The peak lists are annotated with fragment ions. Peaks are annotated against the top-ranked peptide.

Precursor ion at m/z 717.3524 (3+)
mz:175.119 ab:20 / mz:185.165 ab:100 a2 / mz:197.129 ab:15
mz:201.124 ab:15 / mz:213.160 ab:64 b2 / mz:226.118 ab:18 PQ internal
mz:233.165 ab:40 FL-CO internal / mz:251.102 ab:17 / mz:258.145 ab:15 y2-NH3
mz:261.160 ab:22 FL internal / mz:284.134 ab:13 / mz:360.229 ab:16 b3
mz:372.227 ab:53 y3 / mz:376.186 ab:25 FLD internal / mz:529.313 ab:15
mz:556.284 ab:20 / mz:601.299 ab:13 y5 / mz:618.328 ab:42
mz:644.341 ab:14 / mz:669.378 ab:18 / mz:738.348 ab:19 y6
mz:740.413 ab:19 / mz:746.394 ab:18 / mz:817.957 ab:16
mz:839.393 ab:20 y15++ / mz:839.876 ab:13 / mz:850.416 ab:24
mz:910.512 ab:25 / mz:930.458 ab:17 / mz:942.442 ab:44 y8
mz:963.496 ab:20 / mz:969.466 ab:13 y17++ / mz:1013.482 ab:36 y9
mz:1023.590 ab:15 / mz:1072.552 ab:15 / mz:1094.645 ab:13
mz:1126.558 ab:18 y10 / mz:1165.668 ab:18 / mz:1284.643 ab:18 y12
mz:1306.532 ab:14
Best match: LVFLDYDGTLAGFHNDPQK [0.90]
Mods: none
Formula: C99H144N24O30
Cleavages seen: 10 of 18
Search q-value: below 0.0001
Neutral mass: 2149.035 Da

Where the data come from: The sample material stems from Maribacter sp. MAR_2009_72. The digest was prepared with trypsin. These are HCD spectra acquired on Q Exactive HF.